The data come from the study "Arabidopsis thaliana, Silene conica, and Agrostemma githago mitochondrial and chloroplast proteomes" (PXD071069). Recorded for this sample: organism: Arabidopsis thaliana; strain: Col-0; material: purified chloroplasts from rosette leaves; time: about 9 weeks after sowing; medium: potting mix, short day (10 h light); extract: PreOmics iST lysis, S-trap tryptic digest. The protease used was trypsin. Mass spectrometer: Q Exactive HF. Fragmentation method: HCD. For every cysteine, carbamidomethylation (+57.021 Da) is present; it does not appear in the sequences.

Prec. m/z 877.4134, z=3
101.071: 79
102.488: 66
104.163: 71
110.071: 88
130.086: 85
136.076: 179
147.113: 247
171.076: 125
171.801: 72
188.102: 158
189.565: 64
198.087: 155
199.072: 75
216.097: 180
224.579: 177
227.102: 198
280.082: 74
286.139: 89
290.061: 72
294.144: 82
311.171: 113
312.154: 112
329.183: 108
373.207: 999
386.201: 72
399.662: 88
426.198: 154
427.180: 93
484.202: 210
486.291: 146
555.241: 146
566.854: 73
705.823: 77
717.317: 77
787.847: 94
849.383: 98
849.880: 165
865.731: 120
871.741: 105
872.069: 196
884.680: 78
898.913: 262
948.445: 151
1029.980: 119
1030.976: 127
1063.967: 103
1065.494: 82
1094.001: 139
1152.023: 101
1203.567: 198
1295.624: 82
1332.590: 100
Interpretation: QSLDGAYVVNNHETQNMNELPEK 0.99
Chemical formula: C110H172N32O41S
Error: +4.0 ppm
Intensity explained: 76%
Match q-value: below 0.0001
Assignments: a1 101.071, imm. H 110.071, y1-NH3 130.086, imm. Y 136.076, y1 147.113, a2 188.102, b2-H2O 198.087, b2-NH3 199.072, b2 216.097, internal PE 227.102, internal LDG 286.139, b3-H2O 311.171, b3-NH3 312.154, b3 329.183, y3 373.207, b4-H2O 426.198, b4-NH3 427.180, b5-NH3 484.202, y4 486.291, b6-NH3 555.241, b13-NH3 2+ 705.823, b7-H2O 717.317, y14 2+ 849.383, y14 2+ isotope 849.880, p-NH3 3+ 871.741, p-NH3 3+ isotope 872.069, y15 2+ 898.913, y16 2+ 948.445, y17 2+ 1029.980, b19-H2O 2+ 1063.967, y18 2+ 1065.494, y19 2+ 1094.001, y10 1203.567